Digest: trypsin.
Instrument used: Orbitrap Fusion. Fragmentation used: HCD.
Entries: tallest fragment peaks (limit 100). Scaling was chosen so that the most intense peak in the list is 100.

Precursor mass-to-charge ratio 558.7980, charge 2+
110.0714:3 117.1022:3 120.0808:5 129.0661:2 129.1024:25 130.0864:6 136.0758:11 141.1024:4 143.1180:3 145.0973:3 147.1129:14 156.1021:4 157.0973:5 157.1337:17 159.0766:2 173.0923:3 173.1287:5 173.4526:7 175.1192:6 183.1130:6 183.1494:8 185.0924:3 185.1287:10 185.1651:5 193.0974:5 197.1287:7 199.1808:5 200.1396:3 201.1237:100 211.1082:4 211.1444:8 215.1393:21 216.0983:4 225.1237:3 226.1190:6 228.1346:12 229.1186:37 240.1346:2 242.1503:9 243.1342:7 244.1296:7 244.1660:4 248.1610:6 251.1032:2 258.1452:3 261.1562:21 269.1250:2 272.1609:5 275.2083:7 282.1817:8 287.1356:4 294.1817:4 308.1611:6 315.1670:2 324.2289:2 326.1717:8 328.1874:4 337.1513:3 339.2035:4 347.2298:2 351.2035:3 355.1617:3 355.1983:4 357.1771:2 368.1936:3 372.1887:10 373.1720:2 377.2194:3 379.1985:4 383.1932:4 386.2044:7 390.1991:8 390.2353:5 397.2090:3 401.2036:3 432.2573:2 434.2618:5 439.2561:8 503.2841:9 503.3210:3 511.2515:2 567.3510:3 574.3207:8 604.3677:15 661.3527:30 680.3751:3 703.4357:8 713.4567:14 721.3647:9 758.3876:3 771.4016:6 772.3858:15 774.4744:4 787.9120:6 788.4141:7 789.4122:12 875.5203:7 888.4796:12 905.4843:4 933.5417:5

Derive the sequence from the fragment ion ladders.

The precursor ion (m/z 558.7980, charge 2+) has a neutral mass of 1115.581 Da.

y ions, from the C-terminus, starting at water plus a proton (19.018):
y1 147.1129: +128.0951 = K
y2 261.1562: +114.0433 = N
y3 390.1991: +129.0429 = E
y4 503.2841: +113.0850 = L/I
y5 574.3207: +71.0366 = A
y6 661.3527: +87.0320 = S
y7 789.4122: +128.0595 = Q
y8 888.4796: +99.0674 = V
Remainder from the last y ion to MH+: 228.11 = a gap, perhaps D + L/I, or E + V, or M + P

Start at 1.007 (a proton) and follow the b series from the N-terminus:
b2 229.1186: +228.1113 = a gap, perhaps D + L/I, or E + V, or M + P
b3 328.1874: +99.0688 = V

So far the sequence reads <gap 228.1113>VQSALENK, with masses in place of the unread parts. L stands for leucine or isoleucine, which have the same mass.

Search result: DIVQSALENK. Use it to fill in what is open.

The gap of 228.1113 is DI, calculated 228.111.
The peptide's calculated mass is 1115.582 Da.

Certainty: 99%
Peak labels:
m/z 129.1024: y1-H2O+
m/z 130.0864: y1-NH3+
m/z 147.1129: y1+
m/z 157.1337: internal AL-CO
m/z 159.0766: internal SA
m/z 185.1287: internal AL
m/z 200.1396: internal VQ-CO
m/z 201.1237: a2+
m/z 211.1082: b2-H2O+
m/z 216.0983: internal QS
m/z 228.1346: internal VQ
m/z 229.1186: b2+
m/z 244.1296: y2-NH3+
m/z 261.1562: y2+
m/z 269.1250: internal QSA-H2O
m/z 272.1609: internal SAL
m/z 287.1356: internal QSA
m/z 315.1670: internal VQS
m/z 328.1874: b3+
m/z 357.1771: internal LEN
m/z 372.1887: y3-H2O+
m/z 373.1720: y3-NH3+
m/z 386.2044: y7-H2O++
m/z 390.1991: y3+
m/z 401.2036: internal SALE
m/z 503.2841: y4+
m/z 574.3207: y5+
m/z 661.3527: y6+
m/z 771.4016: y7-H2O+
m/z 772.3858: y7-NH3+
m/z 789.4122: y7+
m/z 888.4796: y8+
Likely also present: EITAVGLSVTK (2+, m/z 559.33): b2+ 243.1342, y2+ 248.1610, y3+ 347.2298, y4+ 434.2618, y6+ 604.3677, y7+ 703.4357, y8+ 774.4744, y9+ 875.5203